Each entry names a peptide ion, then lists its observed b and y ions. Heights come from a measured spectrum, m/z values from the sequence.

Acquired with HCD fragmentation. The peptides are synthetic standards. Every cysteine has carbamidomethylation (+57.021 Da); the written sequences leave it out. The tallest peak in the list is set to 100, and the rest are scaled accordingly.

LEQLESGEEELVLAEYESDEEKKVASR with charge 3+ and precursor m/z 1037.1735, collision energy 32
175.119 8 y1
243.134 53 b2
262.151 6 y2
333.188 19 y3
371.193 100 b3
432.257 16 y4
473.769 2 y8++
484.277 15 b4
560.352 17 y5
574.799 5 y10++
613.319 6 b5
639.320 5 y11++
688.446 12 y6
700.351 2 b6
720.852 10 y12++
785.373 10 y13++
817.489 7 y7
820.892 22 y14++
877.434 33 y15++
886.415 2 b8
926.968 18 y16++
946.532 18 y8
983.510 17 y17++
1015.458 4 b9
1048.031 14 y18++
1061.559 6 y9
1112.553 16 y19++
1148.591 20 y10
1177.074 6 y20++
1205.585 26 y21++
1249.101 41 y22++
1257.584 3 b11
1277.633 18 y11
1313.622 30 y23++
1370.164 17 y24++
1434.193 2 y25++
1440.697 23 y12
1569.739 23 y13
1640.776 31 y14
1753.860 24 y15
1852.929 8 y16
1966.013 2 y17

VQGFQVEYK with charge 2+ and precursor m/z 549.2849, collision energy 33
147.113 16 y1
228.134 43 b2
285.156 8 b3
310.176 33 y2
333.676 1 y5++
407.211 1 y6++
432.224 12 b4
439.219 25 y3
499.751 4 y8++
538.287 21 y4
560.283 1 b5
666.346 10 y5
813.414 8 y6
870.436 100 y7
998.494 6 y8

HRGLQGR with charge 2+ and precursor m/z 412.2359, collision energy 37
175.119 47 y1
232.140 7 y2
294.167 16 b2
296.669 4 b5++
343.706 21 y6++
464.273 17 b4
473.283 5 y4
530.305 100 y5
592.331 6 b5
649.353 13 b6

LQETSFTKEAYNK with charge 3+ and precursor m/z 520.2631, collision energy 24
131.081 6 y2++
147.113 5 y1
242.150 29 b2
261.156 2 y2
371.193 3 b3
427.224 4 y7++
472.240 2 b4
495.256 4 y4
500.759 4 y8++
544.275 5 y9++
594.798 17 y10++
624.299 8 y5
649.817 8 b11++
659.320 100 y11++
706.341 3 b6
723.349 29 y12++